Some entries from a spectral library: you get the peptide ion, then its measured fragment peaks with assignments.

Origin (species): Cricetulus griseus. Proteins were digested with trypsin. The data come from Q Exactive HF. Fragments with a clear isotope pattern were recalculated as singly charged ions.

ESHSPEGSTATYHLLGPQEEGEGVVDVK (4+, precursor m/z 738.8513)
* '147.113','17' (y1)
* '175.119','15'
* '185.165','18'
* '187.071','12'
* '211.144','13'
* '225.098','14'
* '226.119','16'
* '227.102','18'
* '232.111','23'
* '233.165','10'
* '240.098','42'
* '241.081','19'
* '246.181','36' (y2)
* '258.108','21'
* '260.106','11'
* '272.125','13'
* '277.118','10'
* '312.192','30'
* '326.171','23'
* '336.130','11' (b3-H2O)
* '340.187','18'
* '354.140','11' (b3)
* '361.208','23' (y3)
* '371.194','12' (int. GVVD)
* '387.165','33'
* '390.208','19'
* '411.261','22'
* '412.180','12' (int. GPQE)
* '423.161','20' (b4-H2O)
* '439.255','11'
* '441.171','27' (b4)
* '460.276','28' (y4)
* '576.291','34'
* '578.334','11'
* '582.336','28'
* '616.368','50' (y6)
* '691.316','27'
* '745.410','12' (y7)
* '770.406','23'
* '802.432','68' (y8)
* '879.511','28'
* '880.509','62'
* '929.518','15'
* '931.490','27'
* '960.379','100'
* '991.502','12'
* '1037.561','69'
* '1060.525','25' (y10)
* '1064.587','44'
* '1073.465','71'
* '1075.360','13'
* '1164.657','26'
* '1170.575','15' (y11-H2O)
* '1220.535','69'
* '1366.561','28' (b13-H2O)
* '1384.575','39' (b13)
* '1479.649','21' (b14-H2O)
* '1497.659','30' (b14)
* '1563.806','24'
* '1592.735','14' (b15-H2O)
* '1610.745','23' (b15)
* '1649.756','24' (b16-H2O)
* '1667.766','40' (b16)
* '2003.028','19'
Reliability: 0.99

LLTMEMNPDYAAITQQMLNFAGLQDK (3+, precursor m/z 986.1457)
* '147.113','10' (y1)
* '195.076','8'
* '199.180','24' (a2)
* '205.101','8' (int. TM-CO)
* '213.087','15' (int. PD)
* '227.176','22' (b2)
* '230.113','31' (int. TQ)
* '233.095','11' (int. TM)
* '240.096','8'
* '244.092','12' (int. QD)
* '257.124','9' (int. QQ)
* '261.091','11' (int. ME)
* '262.141','32' (y2)
* '310.213','15' (b3-H2O)
* '328.222','19' (b3)
* '341.145','11'
* '356.165','8'
* '358.172','25' (int. TQQ)
* '362.138','13' (int. TME)
* '371.136','9'
* '372.187','24' (y3-H2O)
* '373.171','36' (y3-NH3)
* '376.151','15' (int. PDY)
* '390.198','28' (y3)
* '447.186','10' (int. PDYA)
* '475.223','8' (int. LTME)
* '485.233','11'
* '503.280','20' (y4)
* '518.224','21' (int. PDYAA)
* '560.305','100' (y5)
* '570.300','11' (b5-H2O)
* '602.299','11'
* '617.274','11'
* '631.338','62' (y6)
* '640.294','9'
* '701.337','13' (b6-H2O)
* '719.353','7' (b6)
* '728.318','8'
* '745.337','17'
* '778.410','47' (y7)
* '798.353','8'
* '815.380','8' (b7-H2O)
* '816.368','18' (b7-NH3)
* '833.392','17' (b7)
* '860.408','8'
* '875.431','9' (y8-NH3)
* '876.411','8'
* '892.453','73' (y8)
* '988.487','9'
* '989.474','7'
* '1005.539','65' (y9)
* '1045.468','27' (b9)
* '1118.540','12'
* '1120.526','7'
* '1136.577','49' (y10)
* '1208.530','12' (b10)
* '1247.613','31' (y11-NH3)
* '1264.632','24' (y11)
* '1279.567','11' (b11)
* '1332.607','11' (b12-H2O)
* '1350.609','15' (b12)
* '1375.666','17' (y12-NH3)
* '1476.691','8'
* '1493.735','29' (y13)
Reliability: 0.99

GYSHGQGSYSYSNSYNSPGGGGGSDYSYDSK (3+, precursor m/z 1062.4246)
* '202.082','11' (int. SN)
* '216.134','3' (y2-H2O)
* '223.107','10' (int. YS-CO)
* '234.144','20' (y2)
* '251.102','7' (int. YS)
* '289.112','4' (int. SNS)
* '320.121','4'
* '349.171','10' (y3)
* '365.146','6' (int. YSN)
* '366.133','3'
* '407.158','3'
* '434.168','4'
* '435.159','3'
* '445.184','3' (b4)
* '452.181','5'
* '512.235','9' (y4)
* '549.196','5'
* '567.215','4'
* '585.227','12'
* '599.267','17' (y5)
* '630.262','9' (b6)
* '672.263','3'
* '687.282','3' (b7)
* '699.283','4'
* '720.286','3'
* '730.279','3'
* '756.306','5' (b8-H2O)
* '762.330','22' (y6)
* '774.316','6' (b8)
* '817.301','5'
* '877.354','7' (y7)
* '919.362','10' (b9-H2O)
* '937.377','12' (b9)
* '964.388','6' (y8)
* '1006.399','7' (b10-H2O)
* '1021.408','10' (y9)
* '1024.409','9' (b10)
* '1078.431','13' (y10)
* '1113.409','19'
* '1135.447','13' (y11)
* '1151.439','3'
* '1159.474','4' (a11)
* '1169.464','6' (b11-H2O)
* '1170.449','4' (b11-NH3)
* '1187.470','12' (b11)
* '1192.471','19' (y12)
* '1200.436','4'
* '1231.486','4' (y13-H2O)
* '1249.493','29' (y13)
* '1256.488','4' (b12-H2O)
* '1274.495','8' (b12)
* '1328.545','5' (y14-H2O)
* '1329.529','5' (y14-NH3)
* '1346.548','100' (y14)
* '1388.536','6' (b13)
* '1433.584','19' (y15)
* '1457.560','8'
* '1457.571','4' (b14-H2O)
* '1475.561','6'
* '1547.628','4' (y16)
* '1548.608','3'
* '1752.665','6'
* '1822.675','5' (b17-NH3)
* '1839.702','7' (b17)
Reliability: 0.99